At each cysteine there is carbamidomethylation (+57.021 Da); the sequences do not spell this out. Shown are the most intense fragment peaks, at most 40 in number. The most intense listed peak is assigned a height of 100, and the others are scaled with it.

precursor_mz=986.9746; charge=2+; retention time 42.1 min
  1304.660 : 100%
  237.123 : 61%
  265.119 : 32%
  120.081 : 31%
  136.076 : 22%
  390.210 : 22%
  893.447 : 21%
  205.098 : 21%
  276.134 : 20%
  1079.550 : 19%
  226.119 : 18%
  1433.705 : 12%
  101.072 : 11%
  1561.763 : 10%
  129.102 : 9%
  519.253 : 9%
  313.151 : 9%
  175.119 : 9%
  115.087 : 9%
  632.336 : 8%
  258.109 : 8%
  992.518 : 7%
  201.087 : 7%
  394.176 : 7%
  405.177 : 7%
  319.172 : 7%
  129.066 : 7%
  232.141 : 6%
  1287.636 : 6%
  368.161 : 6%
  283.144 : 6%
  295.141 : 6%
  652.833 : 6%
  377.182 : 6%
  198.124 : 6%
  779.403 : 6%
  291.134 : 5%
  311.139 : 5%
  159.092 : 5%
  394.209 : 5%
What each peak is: 1304.660 = y12 | 237.123 = a2 | 265.119 = b2 | 120.081 = immonium F | 136.076 = immonium Y | 390.210 = y4 | 893.447 = y8 | 205.098 = int(FG) | 276.134 = int(FGA) | 1079.550 = y10 | 226.119 = int(PQ) | 1433.705 = y13 | 101.072 = immonium Q | 1561.763 = y15 | 519.253 = y5 | 313.151 = int(PQS) | 175.119 = y1 | 632.336 = y6 | 258.109 = int(GAE) | 992.518 = y9 | 201.087 = int(AE) | 394.176 = b3-18 | 405.177 = int(FGAE) | 319.172 = y3 | 129.066 = int(GA) | 232.141 = y2 | 1287.636 = y12-17 | 368.161 = int(YFG) | 283.144 = int(YF-28) | 295.141 = int(PQS-18) | 652.833 = y12(2+) | 198.124 = int(PQ-28) | 779.403 = y7 | 311.139 = int(YF)
Candidate: TYFGAEPQSVNFLEASGR [almost certain, 99%]
Modified residues: none
Calculated monoisotopic mass: 1971.9327 Da
Matched intensity: 93%
Bond coverage: 14 of 17
Observed mass: 1971.935 Da
Order not fixed by the main ion series: T1-Y2, G4-A5, P7-Q8

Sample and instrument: The sample analysed here came from Equus caballus. Sample conditions: material: synovial fluid; extract: native (no depletion). Digestion protease: trypsin. The peptides were measured on Q Exactive.